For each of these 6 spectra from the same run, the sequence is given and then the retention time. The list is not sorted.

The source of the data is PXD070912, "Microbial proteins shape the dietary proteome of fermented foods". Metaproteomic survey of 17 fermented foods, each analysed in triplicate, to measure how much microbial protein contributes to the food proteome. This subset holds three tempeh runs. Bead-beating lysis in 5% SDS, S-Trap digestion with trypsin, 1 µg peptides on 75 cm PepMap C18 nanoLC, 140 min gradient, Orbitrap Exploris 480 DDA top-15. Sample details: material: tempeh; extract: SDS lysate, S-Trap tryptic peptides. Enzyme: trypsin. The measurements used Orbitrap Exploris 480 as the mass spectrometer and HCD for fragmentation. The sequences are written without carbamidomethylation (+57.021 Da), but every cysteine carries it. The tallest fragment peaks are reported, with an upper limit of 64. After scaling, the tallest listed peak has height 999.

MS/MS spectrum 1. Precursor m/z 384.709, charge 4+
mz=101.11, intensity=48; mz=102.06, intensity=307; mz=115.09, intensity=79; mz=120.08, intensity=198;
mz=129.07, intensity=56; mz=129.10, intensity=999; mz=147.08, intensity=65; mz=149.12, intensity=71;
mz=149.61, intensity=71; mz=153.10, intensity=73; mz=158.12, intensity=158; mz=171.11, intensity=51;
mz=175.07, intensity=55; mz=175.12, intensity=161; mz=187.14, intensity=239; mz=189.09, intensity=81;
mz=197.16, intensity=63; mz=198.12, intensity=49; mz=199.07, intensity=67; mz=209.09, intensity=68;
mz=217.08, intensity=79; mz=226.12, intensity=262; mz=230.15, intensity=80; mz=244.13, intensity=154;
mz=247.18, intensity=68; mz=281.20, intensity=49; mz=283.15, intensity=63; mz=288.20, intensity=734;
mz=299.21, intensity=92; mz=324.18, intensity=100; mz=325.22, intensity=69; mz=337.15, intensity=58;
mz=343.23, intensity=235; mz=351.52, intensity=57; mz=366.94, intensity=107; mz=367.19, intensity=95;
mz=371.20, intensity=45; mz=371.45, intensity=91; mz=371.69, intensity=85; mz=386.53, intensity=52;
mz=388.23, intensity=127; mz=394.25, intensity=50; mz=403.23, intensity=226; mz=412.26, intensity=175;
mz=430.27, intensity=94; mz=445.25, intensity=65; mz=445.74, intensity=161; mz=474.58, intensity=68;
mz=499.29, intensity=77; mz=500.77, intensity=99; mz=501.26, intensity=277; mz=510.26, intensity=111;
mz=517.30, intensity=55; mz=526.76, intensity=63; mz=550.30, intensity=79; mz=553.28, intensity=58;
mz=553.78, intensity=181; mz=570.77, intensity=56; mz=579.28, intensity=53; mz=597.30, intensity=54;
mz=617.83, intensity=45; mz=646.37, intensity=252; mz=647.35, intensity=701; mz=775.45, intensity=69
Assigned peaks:
ion	m/z
y1+ +R	175.12
y2+ +L	288.20
y3+ +N(deam)	403.23
y4+ +F	550.30
y5+ +P	647.35
y5++	324.18
y6+ +K	775.45
y6++	388.23
y7++ +D	445.74
y8++ +E	510.26
y9++ +S	553.78
y10++ +S	597.30
b2+ +KT	230.15
b3+ +I	343.23
b4+ +S	430.27
b5+ +S	517.30
y8-H2O++	501.26
b3-H2O+	325.22
b4-H2O+	412.26
b5-H2O+	499.29
a1+	101.11
internal-SS-CO	147.08
internal-SS	175.07
internal-SE-CO	189.09
internal-SE-H2O	199.07
internal-SE	217.08
internal-DK	244.13
immonium E	102.06
immonium F	120.08
Best candidate: KTISSEDKPFN(deam)LR (confident)
tR = 43.2 min

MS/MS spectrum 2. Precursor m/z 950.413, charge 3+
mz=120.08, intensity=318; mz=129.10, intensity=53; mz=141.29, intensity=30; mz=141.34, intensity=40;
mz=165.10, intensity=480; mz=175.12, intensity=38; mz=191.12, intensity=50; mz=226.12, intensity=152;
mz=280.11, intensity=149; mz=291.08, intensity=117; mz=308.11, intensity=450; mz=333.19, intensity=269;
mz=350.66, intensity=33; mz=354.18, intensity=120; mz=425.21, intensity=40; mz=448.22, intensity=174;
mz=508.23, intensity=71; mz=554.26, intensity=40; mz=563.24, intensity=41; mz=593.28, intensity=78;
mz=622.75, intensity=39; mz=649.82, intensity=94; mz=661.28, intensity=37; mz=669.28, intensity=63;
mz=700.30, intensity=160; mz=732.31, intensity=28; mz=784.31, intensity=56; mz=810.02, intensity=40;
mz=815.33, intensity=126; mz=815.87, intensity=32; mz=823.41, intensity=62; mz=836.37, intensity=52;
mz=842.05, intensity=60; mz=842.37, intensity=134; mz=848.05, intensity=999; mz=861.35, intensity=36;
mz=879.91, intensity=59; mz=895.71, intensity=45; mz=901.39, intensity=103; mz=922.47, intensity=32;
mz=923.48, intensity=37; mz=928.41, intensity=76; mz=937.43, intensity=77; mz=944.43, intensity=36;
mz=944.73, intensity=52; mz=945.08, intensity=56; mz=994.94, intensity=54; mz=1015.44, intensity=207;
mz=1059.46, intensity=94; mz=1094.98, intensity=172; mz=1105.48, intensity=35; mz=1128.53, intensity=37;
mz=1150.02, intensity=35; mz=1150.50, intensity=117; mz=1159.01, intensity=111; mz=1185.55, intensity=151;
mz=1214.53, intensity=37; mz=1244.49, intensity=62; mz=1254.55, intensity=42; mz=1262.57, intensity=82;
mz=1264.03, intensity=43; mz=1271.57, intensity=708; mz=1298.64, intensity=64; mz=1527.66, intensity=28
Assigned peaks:
ion	m/z
y1+ +R	175.12
y3+ +GT	333.19
y4+ +D	448.22
y5+ +D	563.24
y6+ +H	700.30
y6++	350.66
y7+ +D	815.33
y8+ +I	928.41
y9+ +S	1015.44
y9++	508.23
y10+ +I	1128.53
y11+ +G	1185.55
y11++	593.28
y12+ +I	1298.64
y12++	649.82
y15++ +CGD	815.87
y16++ +K	879.91
y17++ +D	937.43
y18++ +D	994.94
y19++ +E	1059.46
y20++ +A	1094.98
y21++ +Q	1159.01
y23++ +PQ	1271.57
y23+++	848.05
y24+++ +C	901.39
b2+ +FC	308.11
b5+ +PQQ	661.28
b6+ +A	732.31
b7+ +E	861.35
y21-NH3++	1150.50
y22-NH3++	1214.53
y23-H2O++	1262.57
a2+	280.11
p-NH3+++	944.73
internal-PQ	226.12
internal-PQQ	354.18
internal-PQQA	425.21
internal-PQQAE	554.26
internal-PQQAED	669.28
immonium F	120.08
Best candidate: FCPQQAEDDKCGDIGISIDHDDGTR (confident)
tR = 71.1 min

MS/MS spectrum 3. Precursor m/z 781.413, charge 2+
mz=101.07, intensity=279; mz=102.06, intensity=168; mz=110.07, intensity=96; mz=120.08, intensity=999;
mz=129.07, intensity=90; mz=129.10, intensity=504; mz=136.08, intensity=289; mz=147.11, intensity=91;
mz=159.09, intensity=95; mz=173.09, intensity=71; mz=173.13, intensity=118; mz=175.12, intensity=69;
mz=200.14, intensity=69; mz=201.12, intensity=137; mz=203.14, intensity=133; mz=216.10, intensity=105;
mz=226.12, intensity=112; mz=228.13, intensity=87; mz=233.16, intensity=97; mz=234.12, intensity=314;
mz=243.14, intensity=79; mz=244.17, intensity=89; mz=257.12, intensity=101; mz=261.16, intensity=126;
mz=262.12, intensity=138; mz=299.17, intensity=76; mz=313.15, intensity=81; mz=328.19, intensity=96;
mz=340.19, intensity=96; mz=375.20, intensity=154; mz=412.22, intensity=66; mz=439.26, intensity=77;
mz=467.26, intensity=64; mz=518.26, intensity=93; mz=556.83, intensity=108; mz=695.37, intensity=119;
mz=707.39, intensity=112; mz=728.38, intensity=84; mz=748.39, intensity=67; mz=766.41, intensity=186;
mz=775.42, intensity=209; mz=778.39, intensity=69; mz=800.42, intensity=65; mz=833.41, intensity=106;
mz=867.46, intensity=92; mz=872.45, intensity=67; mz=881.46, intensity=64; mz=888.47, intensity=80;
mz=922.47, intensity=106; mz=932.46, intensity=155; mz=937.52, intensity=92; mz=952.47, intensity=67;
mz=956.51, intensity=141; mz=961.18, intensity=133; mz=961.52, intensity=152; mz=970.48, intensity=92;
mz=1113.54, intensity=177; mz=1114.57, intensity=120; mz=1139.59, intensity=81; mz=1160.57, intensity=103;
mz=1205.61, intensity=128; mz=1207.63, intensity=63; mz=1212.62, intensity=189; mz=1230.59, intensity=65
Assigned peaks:
ion	m/z
y2+ +LA	203.14
y8+	867.46
b2+ +AG	129.07
b3+ +Q	257.12
b5+ +PI	467.26
b7+ +EV	695.37
b8+ +A	766.41
b11+ +PSY	1113.54
b12+ +V	1212.62
b8-H2O+	748.39
a2+	101.07
internal-PIE	340.19
internal-PIEV	439.26
immonium E	102.06
immonium F	120.08
immonium Y	136.08
Best candidate: AGQPIEVAPSYVFLA (confident)
tR = 112.0 min

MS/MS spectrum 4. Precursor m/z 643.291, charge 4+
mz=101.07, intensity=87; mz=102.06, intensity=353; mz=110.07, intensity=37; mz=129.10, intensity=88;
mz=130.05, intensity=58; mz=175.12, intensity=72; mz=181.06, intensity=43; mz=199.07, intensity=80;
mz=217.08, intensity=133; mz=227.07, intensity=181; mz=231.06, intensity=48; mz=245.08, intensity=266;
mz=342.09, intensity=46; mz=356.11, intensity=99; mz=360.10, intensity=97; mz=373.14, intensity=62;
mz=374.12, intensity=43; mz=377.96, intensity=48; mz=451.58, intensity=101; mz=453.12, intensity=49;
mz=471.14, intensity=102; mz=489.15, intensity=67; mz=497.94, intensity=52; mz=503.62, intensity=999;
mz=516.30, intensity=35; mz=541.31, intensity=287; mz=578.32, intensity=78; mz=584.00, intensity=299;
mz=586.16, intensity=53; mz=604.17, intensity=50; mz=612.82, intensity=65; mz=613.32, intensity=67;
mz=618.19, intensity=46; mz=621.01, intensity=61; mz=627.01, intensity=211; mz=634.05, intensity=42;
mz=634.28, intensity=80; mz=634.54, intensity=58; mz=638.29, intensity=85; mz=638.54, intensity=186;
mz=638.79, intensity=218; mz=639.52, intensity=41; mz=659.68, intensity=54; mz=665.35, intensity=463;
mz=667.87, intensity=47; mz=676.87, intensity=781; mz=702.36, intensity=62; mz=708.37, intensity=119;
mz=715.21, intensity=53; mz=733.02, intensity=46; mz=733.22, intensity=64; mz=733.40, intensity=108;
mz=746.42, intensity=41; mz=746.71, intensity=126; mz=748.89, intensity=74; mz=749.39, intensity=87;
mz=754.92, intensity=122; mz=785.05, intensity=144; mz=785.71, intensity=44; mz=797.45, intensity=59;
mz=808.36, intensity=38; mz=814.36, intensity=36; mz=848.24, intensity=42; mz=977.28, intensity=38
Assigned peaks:
ion	m/z
y9++	516.30
y12++ +PSH	676.87
y12+++	451.58
y13++ +I	733.40
y14++ +Q	797.45
y16+++ +DE	613.32
y19+++ +DDE	733.02
y21+++ +DE	814.36
b2+ +ED	245.08
b3+ +E	374.12
b4+ +D	489.15
b5+ +D	604.17
b6+ +E	733.22
b7+ +D	848.24
b8+ +E	977.28
y1-H2O+	129.10
y12-H2O++	667.87
b2-H2O+	227.07
b3-H2O+	356.11
b4-H2O+	471.14
b5-H2O+	586.16
b6-H2O+	715.21
a1+	102.06
a2+	217.08
p-H2O++++	638.79
internal-DED-H2O	342.09
internal-DED	360.10
internal-DEQ	373.14
immonium Q	101.07
immonium H	110.07
Best candidate: EDEDDEDEQIPSHPPRRPSHGK (confident)
tR = 34.8 min

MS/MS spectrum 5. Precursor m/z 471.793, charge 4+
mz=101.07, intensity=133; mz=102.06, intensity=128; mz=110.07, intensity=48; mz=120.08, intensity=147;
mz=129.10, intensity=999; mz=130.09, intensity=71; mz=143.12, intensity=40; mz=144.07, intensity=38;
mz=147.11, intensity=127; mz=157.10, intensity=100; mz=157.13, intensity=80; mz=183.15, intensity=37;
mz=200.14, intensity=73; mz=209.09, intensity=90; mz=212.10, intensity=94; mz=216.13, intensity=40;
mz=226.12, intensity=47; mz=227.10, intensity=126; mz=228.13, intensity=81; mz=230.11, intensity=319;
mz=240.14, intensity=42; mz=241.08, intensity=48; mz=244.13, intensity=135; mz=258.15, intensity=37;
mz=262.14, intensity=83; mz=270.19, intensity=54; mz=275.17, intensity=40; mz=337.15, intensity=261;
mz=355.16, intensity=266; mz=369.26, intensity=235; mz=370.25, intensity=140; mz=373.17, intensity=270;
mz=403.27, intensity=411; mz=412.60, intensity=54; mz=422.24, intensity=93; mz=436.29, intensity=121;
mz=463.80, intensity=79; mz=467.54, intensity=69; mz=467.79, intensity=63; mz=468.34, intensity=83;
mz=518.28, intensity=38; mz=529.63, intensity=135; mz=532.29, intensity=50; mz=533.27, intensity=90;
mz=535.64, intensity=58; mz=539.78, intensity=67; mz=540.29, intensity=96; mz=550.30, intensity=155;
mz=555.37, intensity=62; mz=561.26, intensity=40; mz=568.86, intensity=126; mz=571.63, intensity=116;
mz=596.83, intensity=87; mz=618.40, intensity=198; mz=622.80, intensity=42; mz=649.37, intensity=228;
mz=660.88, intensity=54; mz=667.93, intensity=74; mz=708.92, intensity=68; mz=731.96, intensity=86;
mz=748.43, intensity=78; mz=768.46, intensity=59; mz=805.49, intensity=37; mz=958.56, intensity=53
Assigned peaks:
ion	m/z
y1+ +K	147.11
y2+ +Q	275.17
y3+ +F	422.24
y4+ +Q	550.30
y5+ +V	649.37
y6+ +V	748.43
y8+ +PL	958.56
y12++	708.92
b2+ +RL	270.19
b3+ +V	369.26
b4+ +V	468.34
b5+ +S	555.37
b8++ +KN(deam)K	463.80
b10++ +PL	568.86
b11++ +V	618.40
b11+++	412.60
b12++ +V	667.93
b13++ +Q	731.96
b14++ +F	805.49
y1-H2O+	129.10
y1-NH3+	130.09
y2-NH3+	258.15
y4-H2O+	532.29
y4-NH3+	533.27
p-NH3++++	467.54
immonium Q	101.07
immonium F	120.08
p-NH3++++ isotope	467.79
Best candidate: RLVVSKN(deam)KPLVVQFQK (probable)
tR = 50.6 min

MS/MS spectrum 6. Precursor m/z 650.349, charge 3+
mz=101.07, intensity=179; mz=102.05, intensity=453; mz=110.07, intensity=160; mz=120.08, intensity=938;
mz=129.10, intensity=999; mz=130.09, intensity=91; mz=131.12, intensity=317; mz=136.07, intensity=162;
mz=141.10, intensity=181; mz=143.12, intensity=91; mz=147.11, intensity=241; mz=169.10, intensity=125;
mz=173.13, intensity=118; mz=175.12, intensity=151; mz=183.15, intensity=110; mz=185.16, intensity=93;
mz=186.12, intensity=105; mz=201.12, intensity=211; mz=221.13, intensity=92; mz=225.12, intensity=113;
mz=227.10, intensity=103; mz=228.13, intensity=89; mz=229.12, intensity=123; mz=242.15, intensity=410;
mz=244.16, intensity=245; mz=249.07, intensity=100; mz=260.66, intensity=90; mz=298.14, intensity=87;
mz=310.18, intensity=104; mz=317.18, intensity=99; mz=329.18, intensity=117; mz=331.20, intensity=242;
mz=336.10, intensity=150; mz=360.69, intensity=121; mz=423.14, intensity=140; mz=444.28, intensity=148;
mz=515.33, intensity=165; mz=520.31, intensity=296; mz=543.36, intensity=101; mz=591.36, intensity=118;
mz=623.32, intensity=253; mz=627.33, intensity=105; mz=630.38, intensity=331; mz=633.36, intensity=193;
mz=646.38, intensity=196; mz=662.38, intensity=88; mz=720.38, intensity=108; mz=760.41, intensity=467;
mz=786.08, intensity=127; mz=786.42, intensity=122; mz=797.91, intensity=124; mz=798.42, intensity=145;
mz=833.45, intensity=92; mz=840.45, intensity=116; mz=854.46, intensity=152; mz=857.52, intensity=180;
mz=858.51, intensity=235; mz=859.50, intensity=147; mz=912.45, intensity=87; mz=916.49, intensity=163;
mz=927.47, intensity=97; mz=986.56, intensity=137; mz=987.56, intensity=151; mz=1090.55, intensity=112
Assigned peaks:
ion	m/z
y1+ +R	175.12
y4+ +QIV	515.33
y5+ +M	646.38
y6+ +N	760.41
y8+ +GV	916.49
b2+ +AP	169.10
b3+ +E	298.14
b10+	1090.55
y11-H2O++	623.32
a2+	141.10
internal-KEA	329.18
immonium Q	101.07
immonium E	102.05
immonium F	120.08
Best candidate: APEFLKEAFGVNMQIVR (confident)
tR = 90.0 min